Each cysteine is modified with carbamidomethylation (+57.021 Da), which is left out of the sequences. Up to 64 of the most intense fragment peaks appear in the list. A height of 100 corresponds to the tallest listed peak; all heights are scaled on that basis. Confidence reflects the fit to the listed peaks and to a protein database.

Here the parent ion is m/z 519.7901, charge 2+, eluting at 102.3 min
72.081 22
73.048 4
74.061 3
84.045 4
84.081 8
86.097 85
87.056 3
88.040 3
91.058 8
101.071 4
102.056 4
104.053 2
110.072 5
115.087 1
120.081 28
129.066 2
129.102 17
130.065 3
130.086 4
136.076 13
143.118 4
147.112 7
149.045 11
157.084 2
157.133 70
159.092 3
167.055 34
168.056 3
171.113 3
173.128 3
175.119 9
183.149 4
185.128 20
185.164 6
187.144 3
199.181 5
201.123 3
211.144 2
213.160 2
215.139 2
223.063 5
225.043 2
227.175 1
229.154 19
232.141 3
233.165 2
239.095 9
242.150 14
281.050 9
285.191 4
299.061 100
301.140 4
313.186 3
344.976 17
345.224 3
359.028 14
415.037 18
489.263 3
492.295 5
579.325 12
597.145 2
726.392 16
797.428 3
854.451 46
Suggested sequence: AIGAFSFLGR
ID confidence: near certain, 99%
Competing matches: none close
Mods: none
Theoretical neutral mass: 1037.5658 Da
Precursor error: -0.2 ppm
Explained intensity: 45%
Cleavages seen: 8 of 9
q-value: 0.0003
Observed mass: 1037.566 Da
Order not fixed by the main ion series: A1-I2
Peak labels:
| m/z | ion |
|---|---|
| 86.097 | Imm-L/I |
| 101.071 | internal GA-CO |
| 120.081 | Imm-F |
| 129.066 | internal GA |
| 143.118 | internal IG-CO |
| 157.133 | a2 |
| 171.113 | internal IG |
| 175.119 | y1 |
| 185.128 | b2 |
| 232.141 | y2 |
| 242.150 | b3 |
| 285.191 | a4 |
| 313.186 | b4 |
| 345.224 | y3 |
| 492.295 | y4 |
| 579.325 | y5 |
| 726.392 | y6 |
| 797.428 | y7 |
| 854.451 | y8 |

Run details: The digestion used trypsin.